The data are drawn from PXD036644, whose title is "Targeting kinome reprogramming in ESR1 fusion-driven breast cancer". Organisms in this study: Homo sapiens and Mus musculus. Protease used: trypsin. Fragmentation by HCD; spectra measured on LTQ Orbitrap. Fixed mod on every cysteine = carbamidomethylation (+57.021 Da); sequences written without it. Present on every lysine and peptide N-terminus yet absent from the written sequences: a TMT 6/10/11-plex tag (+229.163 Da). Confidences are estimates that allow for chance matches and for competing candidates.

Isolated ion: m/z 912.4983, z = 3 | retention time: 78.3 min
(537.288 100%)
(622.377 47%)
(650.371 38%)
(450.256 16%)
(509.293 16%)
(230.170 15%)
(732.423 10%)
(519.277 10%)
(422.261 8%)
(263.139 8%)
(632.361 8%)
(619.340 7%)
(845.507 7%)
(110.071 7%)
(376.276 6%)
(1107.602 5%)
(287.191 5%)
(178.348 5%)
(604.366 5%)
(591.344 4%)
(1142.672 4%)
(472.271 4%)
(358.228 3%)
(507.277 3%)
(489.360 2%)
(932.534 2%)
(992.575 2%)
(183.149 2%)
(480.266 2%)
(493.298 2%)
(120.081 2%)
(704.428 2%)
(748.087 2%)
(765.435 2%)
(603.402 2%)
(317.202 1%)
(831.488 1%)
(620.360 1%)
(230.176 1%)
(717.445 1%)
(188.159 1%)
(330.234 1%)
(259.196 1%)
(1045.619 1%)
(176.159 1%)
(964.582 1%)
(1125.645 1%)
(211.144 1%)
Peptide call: QNFLLFDM(+15.99)TTHPLTNNNIK [0.80]; or QNFLLFDMTTH(+15.99)PLTNNNIK [0.10]
Marked peaks (best match):
* 110.071 = Imm-H
* 120.081 = Imm-F
* 230.170 = tag ion
* 330.234 = a(1)+
* 358.228 = b(1)+
* 376.276 = y(1)+
* 472.271 = b(2)+
* 489.360 = y(2)+
* 591.344 = a(3)+
* 603.402 = y(3)+
* 619.340 = b(3)+
* 704.428 = a(4)+
* 717.445 = y(4)+
* 732.423 = b(4)+
* 831.488 = y(5)+
* 845.507 = b(5)+
* 932.534 = y(6)+
* 964.582 = a(6)+
* 992.575 = b(6)+
* 1045.619 = y(7)+
* 1107.602 = b(7)+
* 1125.645 = y(8)-NH3+
* 1142.672 = y(8)+